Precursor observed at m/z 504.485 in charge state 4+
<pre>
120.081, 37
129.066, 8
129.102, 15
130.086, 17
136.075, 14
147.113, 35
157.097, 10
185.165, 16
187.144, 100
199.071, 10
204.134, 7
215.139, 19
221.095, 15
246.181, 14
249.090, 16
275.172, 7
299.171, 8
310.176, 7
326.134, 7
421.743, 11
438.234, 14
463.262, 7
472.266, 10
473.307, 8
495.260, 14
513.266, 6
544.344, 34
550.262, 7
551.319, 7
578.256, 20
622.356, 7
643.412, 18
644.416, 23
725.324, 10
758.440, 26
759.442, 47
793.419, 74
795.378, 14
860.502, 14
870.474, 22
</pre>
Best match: EREYFQSSQDYGHLAGK
Chance of being right: 90%
Calculated mass: 2013.9181 Da | Matched intensity: 22% | Cleavages seen: 5 of 16 | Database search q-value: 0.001 | Neutral mass: 2013.911 Da | Stretches of unproven order: E1-Y4, Q6-L14
Interpreted peaks: 147.11 [y1], 204.13 [y2], 275.17 [y3], 578.26 [b4], 725.32 [b5], 129.10 [y1-H2O], 130.09 [y1-NH3], 550.26 [a4], 120.08 [immonium F], 136.08 [immonium Y]
Looks chimeric with: TLGNAIGAYK (2+, m/z 504.28): 215.14 [b2], 310.18 [y2], 438.23 [y4], 551.32 [y5], 622.36 [y6], 793.42 [y8]

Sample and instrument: organism=Marchantia polymorpha. Protease: trypsin. MS instrument: Orbitrap Exploris 480 | fragmentation: HCD.